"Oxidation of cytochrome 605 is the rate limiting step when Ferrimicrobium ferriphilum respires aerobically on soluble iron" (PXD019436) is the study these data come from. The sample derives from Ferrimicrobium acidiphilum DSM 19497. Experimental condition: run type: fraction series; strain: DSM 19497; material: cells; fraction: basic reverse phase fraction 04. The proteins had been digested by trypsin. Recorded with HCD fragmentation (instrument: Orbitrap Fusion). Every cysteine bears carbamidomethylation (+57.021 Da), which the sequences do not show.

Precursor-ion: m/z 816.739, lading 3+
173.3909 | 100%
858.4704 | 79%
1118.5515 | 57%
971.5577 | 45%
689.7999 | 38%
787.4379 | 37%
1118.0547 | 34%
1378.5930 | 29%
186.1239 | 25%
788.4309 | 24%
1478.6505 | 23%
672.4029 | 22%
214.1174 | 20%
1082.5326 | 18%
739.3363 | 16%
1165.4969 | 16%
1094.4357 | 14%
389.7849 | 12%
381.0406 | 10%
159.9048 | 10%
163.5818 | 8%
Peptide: NVAAGYRDTGDEEVLADAEVVVR
Assignment confidence: very likely
Competing matches: -
Modifications: none; Chemical formula: C103H166N30O39; Theoretical neutral mass: 2447.1928 Da; Cleavages seen: 7 of 22; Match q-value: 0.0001; Observed mass: 2447.195 Da
Annotated peaks: 186.1239 -> a2 | 214.1174 -> b2 | 672.4029 -> y6 | 689.7999 -> b13++ | 739.3363 -> b14++ | 787.4379 -> y7 | 858.4704 -> y8 | 971.5577 -> y9 | 1082.5326 -> y20++ | 1118.0547 -> y21++ | 1118.5515 -> y21++ isotope | 1378.5930 -> b13